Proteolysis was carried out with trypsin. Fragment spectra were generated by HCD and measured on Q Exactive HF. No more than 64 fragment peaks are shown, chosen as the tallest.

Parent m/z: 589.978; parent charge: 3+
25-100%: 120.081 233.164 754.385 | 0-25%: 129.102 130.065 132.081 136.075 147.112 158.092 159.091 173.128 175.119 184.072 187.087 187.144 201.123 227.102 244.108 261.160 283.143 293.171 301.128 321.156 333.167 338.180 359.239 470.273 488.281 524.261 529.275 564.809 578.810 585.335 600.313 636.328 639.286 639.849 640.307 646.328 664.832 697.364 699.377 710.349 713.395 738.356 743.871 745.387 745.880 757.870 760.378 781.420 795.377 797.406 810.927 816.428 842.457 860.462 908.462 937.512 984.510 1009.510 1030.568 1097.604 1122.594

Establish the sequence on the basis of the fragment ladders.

The 3+ precursor at m/z 589.978 corresponds to a neutral mass of 1766.912 Da.

The y series goes from the C-terminus, and its starting value is water plus a proton (19.018):
y1 175.119: +156.101 = R
y2 338.180: +163.061 = Y
y3 524.261: +186.081 = W
y4 639.286: +115.025 = D
y5 738.356: +99.070 = V
y6 795.377: +57.021 = G
y7 908.462: +113.085 = L/I
y8 1009.510: +101.048 = T
y9 1122.594: +113.084 = L/I
Remaining mass between the last y ion and MH+: 645.33 = a gap, not read here

b series, reading in from the N-terminus, initial value a proton (1.007):
b2 261.160: +260.153 = a gap consistent with F + L/I
b? 646.328: +385.168 = a gap, not read here
b? 860.462: +214.134 = a gap consistent with L/I + T
b? 1030.568: +170.106 = a gap consistent with A + V, or G + L/I

Result: [260.153][385.168]LTLGVDWYR, incomplete where a mass is shown. Mass does not tell L from I, so L stands for either.

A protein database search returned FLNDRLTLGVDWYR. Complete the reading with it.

260.153 = FL (calculated 260.152)
385.168 = NDR (calculated 385.171)
Peptide mass: 1766.910 Da (calculated).

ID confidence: confident
Annotated peaks:
y1 +R	175.119
y2 +Y	338.180
y3 +W	524.261
y4 +D	639.286
y5 +V	738.356
y6 +G	795.377
y7 +L	908.462
y8 +T	1009.510
y9 +L	1122.594
y10(2+) +R	639.849
y11(2+) +D	697.364
y12(2+) +N	754.385
y13(2+) +L	810.927
b2 +FL	261.160
b5 +NDR	646.328
b7 +LT	860.462
b9 +LG	1030.568
b13(2+)	797.406
y1-17	158.092
y2-17	321.156
y12-18(2+)	745.387
b7-18	842.457
a2	233.164
imm F	120.081
imm Y	136.075
imm W	159.091